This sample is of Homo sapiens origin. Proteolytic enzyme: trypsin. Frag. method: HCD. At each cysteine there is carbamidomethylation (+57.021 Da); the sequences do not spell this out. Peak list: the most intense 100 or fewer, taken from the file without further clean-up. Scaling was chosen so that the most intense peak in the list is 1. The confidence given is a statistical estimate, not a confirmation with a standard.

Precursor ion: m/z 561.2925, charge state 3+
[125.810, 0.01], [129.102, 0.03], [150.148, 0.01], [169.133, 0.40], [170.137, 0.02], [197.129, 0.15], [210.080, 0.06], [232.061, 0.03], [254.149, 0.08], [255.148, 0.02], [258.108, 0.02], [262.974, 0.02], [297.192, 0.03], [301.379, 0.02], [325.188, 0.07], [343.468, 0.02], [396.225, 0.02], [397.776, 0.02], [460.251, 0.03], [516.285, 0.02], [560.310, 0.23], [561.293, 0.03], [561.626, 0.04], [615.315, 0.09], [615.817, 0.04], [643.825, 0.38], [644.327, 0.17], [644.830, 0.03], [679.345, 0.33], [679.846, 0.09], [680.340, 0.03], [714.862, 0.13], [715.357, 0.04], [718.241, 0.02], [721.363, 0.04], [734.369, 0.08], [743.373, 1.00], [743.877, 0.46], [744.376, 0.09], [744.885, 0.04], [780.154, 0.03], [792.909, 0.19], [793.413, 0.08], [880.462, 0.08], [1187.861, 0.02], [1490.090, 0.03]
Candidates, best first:
  PVGAAGGSSTPSPRPSTR - probable, 90%
Molecular formula: C69H116N24O25
Monoisotopic mass: 1680.8543 Da
Precursor error: +0.8 ppm
Source protein: Killer cell lectin-like receptor subfamily G member 2 (KLRG2, A4D1S0)
Location: 132-149
Organism: Homo sapiens
Neutral mass: 1680.856 Da
Stretches of unproven order: G7-R14, P15-R18
Interpreted peaks: 460.251 = y4, 615.315 = y12^2+, 643.825 = y13^2+, 679.345 = y14^2+, 714.862 = y15^2+, 743.373 = y16^2+, 792.909 = y17^2+, 197.129 = b2, 254.149 = b3, 325.188 = b4, 396.225 = b5, 880.462 = y8-NH3, 734.369 = y16-H2O^2+, 169.133 = a2, 297.192 = a4, 561.293 = precursor^3+, 170.137 = a2 13C, 561.626 = precursor^3+ 13C, 615.817 = y12^2+ 13C, 644.327 = y13^2+ 13C, 644.830 = y13^2+ 13C2, 679.846 = y14^2+ 13C, 743.877 = y16^2+ 13C, 744.376 = y16^2+ 13C2, 793.413 = y17^2+ 13C